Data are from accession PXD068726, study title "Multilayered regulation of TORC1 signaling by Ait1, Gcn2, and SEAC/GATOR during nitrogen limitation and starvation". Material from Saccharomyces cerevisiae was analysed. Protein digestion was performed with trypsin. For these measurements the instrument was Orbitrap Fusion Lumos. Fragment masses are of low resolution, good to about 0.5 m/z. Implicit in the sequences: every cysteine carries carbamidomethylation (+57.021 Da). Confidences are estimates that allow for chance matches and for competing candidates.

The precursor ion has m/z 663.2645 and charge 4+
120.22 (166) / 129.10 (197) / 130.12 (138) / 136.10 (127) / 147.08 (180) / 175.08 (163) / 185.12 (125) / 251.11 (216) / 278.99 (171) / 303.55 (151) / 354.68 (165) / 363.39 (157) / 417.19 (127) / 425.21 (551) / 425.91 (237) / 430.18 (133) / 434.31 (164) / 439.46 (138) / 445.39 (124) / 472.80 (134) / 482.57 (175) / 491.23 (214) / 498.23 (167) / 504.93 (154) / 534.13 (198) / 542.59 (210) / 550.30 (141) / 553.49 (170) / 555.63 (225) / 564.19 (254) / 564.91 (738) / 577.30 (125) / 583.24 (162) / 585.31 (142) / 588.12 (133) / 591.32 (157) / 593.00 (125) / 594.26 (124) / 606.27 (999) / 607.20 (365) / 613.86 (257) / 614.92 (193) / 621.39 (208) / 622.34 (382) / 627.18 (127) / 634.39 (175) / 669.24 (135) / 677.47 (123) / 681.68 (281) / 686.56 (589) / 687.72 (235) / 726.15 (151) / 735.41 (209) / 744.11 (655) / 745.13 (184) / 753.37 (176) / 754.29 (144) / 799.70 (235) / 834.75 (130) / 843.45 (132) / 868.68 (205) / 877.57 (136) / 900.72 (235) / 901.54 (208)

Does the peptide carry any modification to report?
Yes, the peptide has phosphorylation on S9.

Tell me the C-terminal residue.
Arginine, written R.

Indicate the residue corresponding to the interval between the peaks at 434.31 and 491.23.
The residue mass of glycine (G) is 57.02, which matches the gap of 56.92.

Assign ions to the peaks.
175.08 y1 +R, 425.21 y7++, 744.11 y12++, 434.31 b4, 491.23 b5 +G, 606.27 b6 +D, 753.37 b7 +F, 591.32 b11-H3PO4++, 686.56 y6 or y11++, 120.22 imm(F), 136.10 imm(Y), 607.20 b6 13C

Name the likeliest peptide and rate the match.
GRGYGDFDS[Phospho]EDEDYDYGRSPNR, probability 98%